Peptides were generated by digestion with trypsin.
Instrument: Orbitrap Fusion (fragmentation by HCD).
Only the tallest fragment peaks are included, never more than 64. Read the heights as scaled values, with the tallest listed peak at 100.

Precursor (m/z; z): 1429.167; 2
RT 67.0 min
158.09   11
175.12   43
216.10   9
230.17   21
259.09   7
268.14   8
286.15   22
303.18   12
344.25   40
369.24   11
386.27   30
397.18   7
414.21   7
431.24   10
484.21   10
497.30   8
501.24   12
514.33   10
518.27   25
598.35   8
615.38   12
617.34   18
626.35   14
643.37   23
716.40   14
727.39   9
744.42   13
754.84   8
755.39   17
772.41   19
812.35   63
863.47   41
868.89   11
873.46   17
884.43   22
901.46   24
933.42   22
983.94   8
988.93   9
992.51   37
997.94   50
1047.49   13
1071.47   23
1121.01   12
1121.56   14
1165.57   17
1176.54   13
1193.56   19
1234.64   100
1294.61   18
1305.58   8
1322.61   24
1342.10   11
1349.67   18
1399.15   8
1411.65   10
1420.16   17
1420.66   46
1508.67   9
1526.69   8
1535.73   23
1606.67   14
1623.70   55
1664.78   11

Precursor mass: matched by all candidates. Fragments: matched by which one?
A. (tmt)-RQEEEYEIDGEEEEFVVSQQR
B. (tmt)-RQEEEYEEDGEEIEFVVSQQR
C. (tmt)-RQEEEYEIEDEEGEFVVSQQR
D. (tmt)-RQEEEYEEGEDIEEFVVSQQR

The peptide is (tmt)-RQEEEYEEGEDIEEFVVSQQR (D). Matched b and y ion counts: 22 for A, 25 for B, 20 for C and 29 for D.

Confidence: 0.99
Explained peaks: {"y10": 1234.64, "b11 2+": 812.35, "b11": 1623.70, "b14 2+": 997.94, "prec-NH3 2+": 1420.66, "y1": 175.12, "y7": 863.47, "y8": 992.51, "b1": 386.27, "y4": 518.27, "b8": 1322.61, "b5": 901.46, "b3": 643.37, "y13": 1535.73, "b15 2+": 1071.47, "y2-NH3": 286.15, "b5-NH3": 884.43, "b13 2+": 933.42, "cleaved tag": 230.17, "b4": 772.41, "b7": 1193.56, "y5": 617.34, "y11": 1349.67, "a8": 1294.61, "b4-NH3": 755.39, "prec-H2O 2+": 1420.16, "a7": 1165.57, "a5": 873.46, "b11-NH3": 1606.67, "y6": 716.40, "b3-NH3": 626.35, "y9": 1121.56, "b7-NH3": 1176.54, "a4": 744.42, "b6-NH3": 1047.49, "b16 2+": 1121.01, "y4-NH3": 501.24, "y2": 303.18, "a3": 615.38, "b12 2+": 868.89, "y14": 1664.78, "y1-NH3": 158.09, "b2": 514.33, "y3": 431.24, "int. SQ": 216.10, "b10": 1508.67, "b14-H2O 2+": 988.93, "b2-NH3": 497.30, "b8-NH3": 1305.58, "b10 2+": 754.84, "int. EE": 259.09, "y3-NH3": 414.21}